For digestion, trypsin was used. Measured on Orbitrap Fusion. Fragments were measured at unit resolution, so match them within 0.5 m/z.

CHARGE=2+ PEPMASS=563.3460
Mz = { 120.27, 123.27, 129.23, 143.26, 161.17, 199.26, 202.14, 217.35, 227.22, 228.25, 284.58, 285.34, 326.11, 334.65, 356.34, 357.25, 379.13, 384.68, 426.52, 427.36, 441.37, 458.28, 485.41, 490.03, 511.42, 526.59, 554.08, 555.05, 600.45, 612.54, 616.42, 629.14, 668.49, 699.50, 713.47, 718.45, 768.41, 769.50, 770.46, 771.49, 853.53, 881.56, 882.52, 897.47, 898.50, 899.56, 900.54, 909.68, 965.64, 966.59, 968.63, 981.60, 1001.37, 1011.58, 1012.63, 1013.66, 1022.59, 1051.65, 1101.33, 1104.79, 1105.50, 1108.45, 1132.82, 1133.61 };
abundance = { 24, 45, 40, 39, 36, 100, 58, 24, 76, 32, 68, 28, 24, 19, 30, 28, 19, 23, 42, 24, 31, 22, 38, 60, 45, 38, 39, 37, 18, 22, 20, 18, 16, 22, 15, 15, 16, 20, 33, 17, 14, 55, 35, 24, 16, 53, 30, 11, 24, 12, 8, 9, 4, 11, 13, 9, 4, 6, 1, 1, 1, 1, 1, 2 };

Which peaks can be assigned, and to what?
161.17 is y2+ +AA, 357.25 is y4+ +PV, 458.28 is y5+ +T, 699.50 is y7+ +LK, 770.46 is y8+ +A, 899.56 is y9+ +E, 1012.63 is y10+ +L, 227.22 is b2+ +IL, 356.34 is b3+ +E, 668.49 is b6+ +ALK, 769.50 is b7+ +T, 965.64 is b9+ +PV, 199.26 is a2+, 554.08 is precursor-H2O++, 771.49 is y8+ 13C, 900.54 is y9+ 13C, 966.59 is b9+ 13C, 1013.66 is y10+ 13C

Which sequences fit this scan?
ILEALKTPVAA [near certain, 99%]

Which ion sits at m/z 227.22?
The peak at m/z 227.22 is assigned to b2+, which represents the first 2 residues (IL), charge 1+.